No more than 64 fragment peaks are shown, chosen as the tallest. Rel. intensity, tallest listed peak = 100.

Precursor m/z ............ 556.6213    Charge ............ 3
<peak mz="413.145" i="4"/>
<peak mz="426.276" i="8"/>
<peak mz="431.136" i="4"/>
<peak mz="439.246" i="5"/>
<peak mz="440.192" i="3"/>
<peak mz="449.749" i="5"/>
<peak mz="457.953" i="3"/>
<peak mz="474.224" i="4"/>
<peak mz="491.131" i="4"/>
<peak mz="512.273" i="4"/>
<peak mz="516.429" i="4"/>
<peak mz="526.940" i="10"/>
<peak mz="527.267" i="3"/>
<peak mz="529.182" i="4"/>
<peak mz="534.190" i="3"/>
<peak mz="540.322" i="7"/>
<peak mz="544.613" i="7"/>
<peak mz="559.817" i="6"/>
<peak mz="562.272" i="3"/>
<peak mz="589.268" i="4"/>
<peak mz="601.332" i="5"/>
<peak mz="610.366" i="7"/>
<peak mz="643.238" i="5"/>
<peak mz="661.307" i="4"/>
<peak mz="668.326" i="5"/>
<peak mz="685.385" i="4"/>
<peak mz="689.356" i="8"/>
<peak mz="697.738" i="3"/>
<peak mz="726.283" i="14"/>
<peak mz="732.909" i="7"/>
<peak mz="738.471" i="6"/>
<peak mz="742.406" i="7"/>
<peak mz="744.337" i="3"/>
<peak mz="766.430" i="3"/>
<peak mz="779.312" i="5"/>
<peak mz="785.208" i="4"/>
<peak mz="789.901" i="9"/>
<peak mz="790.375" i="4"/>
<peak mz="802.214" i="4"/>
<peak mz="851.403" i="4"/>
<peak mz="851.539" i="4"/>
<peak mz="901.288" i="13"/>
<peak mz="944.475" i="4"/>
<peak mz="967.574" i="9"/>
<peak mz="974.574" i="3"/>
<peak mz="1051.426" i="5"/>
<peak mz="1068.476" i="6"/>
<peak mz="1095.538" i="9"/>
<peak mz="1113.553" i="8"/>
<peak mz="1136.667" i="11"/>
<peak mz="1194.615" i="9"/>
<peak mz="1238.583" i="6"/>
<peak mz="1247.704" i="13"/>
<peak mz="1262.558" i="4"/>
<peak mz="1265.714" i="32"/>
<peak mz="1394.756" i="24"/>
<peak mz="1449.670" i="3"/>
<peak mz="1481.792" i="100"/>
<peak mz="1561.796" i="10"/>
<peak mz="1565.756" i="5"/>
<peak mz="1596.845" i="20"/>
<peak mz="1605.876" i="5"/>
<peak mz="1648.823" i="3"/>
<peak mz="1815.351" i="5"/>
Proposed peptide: ADSEEGLDLKGGHVIK (99%)
PTMs: none
Elemental formula: C71H118N20O26
Calculated monoisotopic mass: 1666.8526 Da
Precursor error: -6.3 ppm
Intensity explained: 46%
Cleavages seen: 9 of 15
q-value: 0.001
Measured neutral mass: 1666.842 Da
Residues the ladder does not order: L7-D8, G11-K16
Peak identities:
610.366 → y6
738.471 → y7
851.539 → y8
426.276 → y8²⁺
540.322 → y10²⁺
1136.667 → y11
1265.714 → y12
1394.756 → y13
1481.792 → y14
1596.845 → y15
1247.704 → y12-H2O
789.901 → y15-H2O²⁺

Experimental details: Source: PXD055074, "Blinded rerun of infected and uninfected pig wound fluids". The sample was obtained from Sus scrofa domesticus. Recorded for this sample: material: wound fluid from dressing; time: 24 hours post infection (day 1); extract: endogenous peptides (30 kDa filtrate). The proteins were cleaved with trypsin. Source instrument: timsTOF HT.